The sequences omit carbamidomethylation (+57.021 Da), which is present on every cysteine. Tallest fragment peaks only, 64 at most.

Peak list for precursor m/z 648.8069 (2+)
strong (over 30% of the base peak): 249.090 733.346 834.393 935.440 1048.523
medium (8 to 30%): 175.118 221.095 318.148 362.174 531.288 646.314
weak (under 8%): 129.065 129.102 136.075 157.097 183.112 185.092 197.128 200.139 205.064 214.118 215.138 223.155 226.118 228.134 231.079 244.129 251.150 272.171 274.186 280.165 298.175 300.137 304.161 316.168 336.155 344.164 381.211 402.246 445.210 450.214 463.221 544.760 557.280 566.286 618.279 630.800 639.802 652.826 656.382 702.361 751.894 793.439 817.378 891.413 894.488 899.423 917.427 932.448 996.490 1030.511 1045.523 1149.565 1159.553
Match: M[Oxidation]TLTTSDEQVR (99%)
Modified residues: oxidation on M1
Monoisotopic mass: 1295.6027 Da
Precursor mass error: -2.7 ppm
Bonds covered: 10 of 10
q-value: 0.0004
From protein: Cytochrome c oxidase, subunit III (Fjoh_1659, A5FJD1)
Position in protein: 3-13
Taxon: Flavobacterium johnsoniae
Order not shown by the fragments: none
Fragment ions: y_1 at 175.118, b_2-CH4SO at 185.092, internal-TL-H2O at 197.128, internal-QV-CO at 200.139, internal-TL at 215.138, a_2 at 221.095, internal-QV at 228.134, b_2-H2O at 231.079, b_2 at 249.090, y_2 at 274.186, b_3-CH4SO at 298.175, b_3-H2O at 344.164, b_3 at 362.174, y_3 at 402.246, b_4-H2O at 445.210, b_4 at 463.221, y_4 at 531.288, y_10-H2O^2 at 566.286, precursor-H2O^2 at 639.802, y_5 at 646.314, y_6 at 733.346, y_7 at 834.393, y_8-H2O at 917.427, y_8 at 935.440, y_9-H2O at 1030.511, y_9 at 1048.523, y_10 at 1149.565

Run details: The sample comes from Flavobacterium johnsoniae UW101. Sample details: strain: UW101; extract: SDS-PAGE gel bands, trypsin digest. Proteins were digested with trypsin. The data come from Orbitrap Fusion Lumos.